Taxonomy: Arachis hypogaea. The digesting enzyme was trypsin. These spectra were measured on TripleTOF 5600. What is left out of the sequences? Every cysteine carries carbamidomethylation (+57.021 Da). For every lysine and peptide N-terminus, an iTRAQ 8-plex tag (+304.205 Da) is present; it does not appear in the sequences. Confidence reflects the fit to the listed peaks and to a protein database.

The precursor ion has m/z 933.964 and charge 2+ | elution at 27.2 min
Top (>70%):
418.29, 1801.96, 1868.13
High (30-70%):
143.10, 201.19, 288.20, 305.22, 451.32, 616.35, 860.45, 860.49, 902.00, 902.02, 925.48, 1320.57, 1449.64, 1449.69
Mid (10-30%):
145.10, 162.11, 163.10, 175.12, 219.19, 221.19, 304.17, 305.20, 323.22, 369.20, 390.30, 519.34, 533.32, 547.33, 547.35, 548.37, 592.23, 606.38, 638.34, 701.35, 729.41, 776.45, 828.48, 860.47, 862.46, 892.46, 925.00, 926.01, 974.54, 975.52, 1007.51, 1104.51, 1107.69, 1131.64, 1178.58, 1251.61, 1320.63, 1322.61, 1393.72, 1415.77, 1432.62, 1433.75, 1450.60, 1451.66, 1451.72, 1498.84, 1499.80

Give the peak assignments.
y1 +R	175.12
y2 +E	304.17
y5 +ALQ	616.35
y6 +L	729.41
y7 +M	860.47
y9 +ED	1104.51
y11 +SE	1320.63
y12 +E	1449.64
b1 +I	418.29
b2 +E	547.33
b5 +SEE	892.46
b8 +DML	1251.61
y12-NH3	1432.62
a1	390.30
a2	519.34
a3	606.38
precursor-NH3^2	925.48

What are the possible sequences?
IESEEDMLALQER 0.99

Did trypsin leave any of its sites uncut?
None present.

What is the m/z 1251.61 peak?
m/z 1251.61 = b8; the first 8 residues (IESEEDML), charge 1+.